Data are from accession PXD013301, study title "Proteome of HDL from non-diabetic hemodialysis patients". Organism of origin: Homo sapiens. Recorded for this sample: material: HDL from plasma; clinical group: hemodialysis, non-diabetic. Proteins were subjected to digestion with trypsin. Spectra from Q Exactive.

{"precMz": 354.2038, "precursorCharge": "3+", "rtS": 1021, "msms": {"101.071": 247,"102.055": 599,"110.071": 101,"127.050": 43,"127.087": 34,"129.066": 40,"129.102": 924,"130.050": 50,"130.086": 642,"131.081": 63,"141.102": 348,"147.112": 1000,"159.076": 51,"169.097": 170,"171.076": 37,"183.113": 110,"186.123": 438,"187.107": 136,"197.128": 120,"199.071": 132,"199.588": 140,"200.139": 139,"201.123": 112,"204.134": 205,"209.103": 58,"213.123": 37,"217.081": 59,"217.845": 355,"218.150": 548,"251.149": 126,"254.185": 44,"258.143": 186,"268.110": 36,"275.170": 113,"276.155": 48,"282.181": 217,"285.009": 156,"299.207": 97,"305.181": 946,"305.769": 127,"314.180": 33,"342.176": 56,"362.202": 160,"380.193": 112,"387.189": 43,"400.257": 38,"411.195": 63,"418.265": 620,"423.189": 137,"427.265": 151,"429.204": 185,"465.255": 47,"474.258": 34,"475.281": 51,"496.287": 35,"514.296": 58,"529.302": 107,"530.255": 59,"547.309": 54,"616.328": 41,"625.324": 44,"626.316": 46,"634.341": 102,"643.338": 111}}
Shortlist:
* (+57.02)-IKQSELSAK	about even
* IK(+57.02)QSELSAK	about even
The doubt is over which residue is modified.
Neutral mass: 1059.590 Da
Peak annotations, taking the likeliest candidate:
- Q immonium, 101.071
- E immonium, 102.055
- y1-H2O, 129.102
- y1-NH3, 130.086
- SA-CO internal, 131.081
- b2-H2O^2, 141.102
- y1, 147.112
- SA internal, 159.076
- SE-H2O internal, 199.071
- y2-H2O, 200.139
- y2-NH3, 201.123
- SE internal, 217.081
- y2, 218.150
- b2-NH3, 282.181
- b2, 299.207
- y3, 305.181
- y4-H2O, 400.257
- y4, 418.265
- b3, 427.265
- b4-H2O, 496.287
- b4, 514.296
- y5-H2O, 529.302
- y5, 547.309
- y6-H2O, 616.328
- b5-H2O, 625.324
- b5-NH3, 626.316
- y6, 634.341
- b5, 643.338